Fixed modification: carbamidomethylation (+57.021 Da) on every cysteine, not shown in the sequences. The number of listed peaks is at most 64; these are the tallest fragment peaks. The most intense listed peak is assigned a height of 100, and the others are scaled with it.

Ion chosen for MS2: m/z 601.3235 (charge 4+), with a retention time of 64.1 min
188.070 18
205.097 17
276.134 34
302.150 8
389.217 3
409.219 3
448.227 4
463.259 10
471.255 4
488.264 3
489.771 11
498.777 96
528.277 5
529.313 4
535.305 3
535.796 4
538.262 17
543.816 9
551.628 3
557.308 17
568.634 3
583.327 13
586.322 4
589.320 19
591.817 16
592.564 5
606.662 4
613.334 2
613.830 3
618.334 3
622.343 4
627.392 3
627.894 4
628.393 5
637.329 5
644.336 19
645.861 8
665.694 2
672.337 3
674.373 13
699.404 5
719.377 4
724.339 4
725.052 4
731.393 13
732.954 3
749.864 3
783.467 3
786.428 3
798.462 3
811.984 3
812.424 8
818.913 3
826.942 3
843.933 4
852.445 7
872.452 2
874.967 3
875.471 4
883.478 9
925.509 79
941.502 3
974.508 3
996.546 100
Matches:
1. TKLNELGGQNGIGRVDLVESRF: 99%
Elemental formula: C103H172N32O34
Theoretical neutral mass: 2401.2714 Da
Precursor error: -2.7 ppm
Source protein: argininosuccinate synthase (CHLRE_09g416050v5, A8J506)
Residues: 282-303
Protein's organism: Chlamydomonas reinhardtii
Precursor neutral mass: 2401.265 Da
Order not fixed by the main ion series: T1-K2, L3-E5, G7-Q9, G13-D16, S20-F22
Explained peaks: y3 (409.219); b9^2+ (471.255); b10^2+ (528.277); y4 (538.262); b16^3+ (551.628); y16^3+ (568.634); b5 (586.322); y10^2+ (589.320); b12^2+ (613.334); b12^2+ 13C (613.830); b18^3+ (622.343); y5 (637.329); y11^2+ (645.861); y12^2+ (674.373); b6 (699.404); y20^3+ (725.052); y13^2+ (731.393); b16^2+ (826.942); y16-NH3^2+ (843.933); y16^2+ (852.445); b17-NH3^2+ (874.967); b17-NH3^2+ 13C (875.471); b17^2+ (883.478); b9 (941.502)

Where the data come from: Species sampled: Chlamydomonas reinhardtii. Recorded for this sample: run type: fraction series; strain: UTEX 90; material: whole-cell native extract; treatment: DSSO crosslinking (0.5 mM, 1 hour); extract: size exclusion chromatography fraction of native extract; fraction: SEC fraction 6. The digest was prepared with chymotrypsin. The instrument was Orbitrap Fusion Lumos, and the fragmentation method was CID.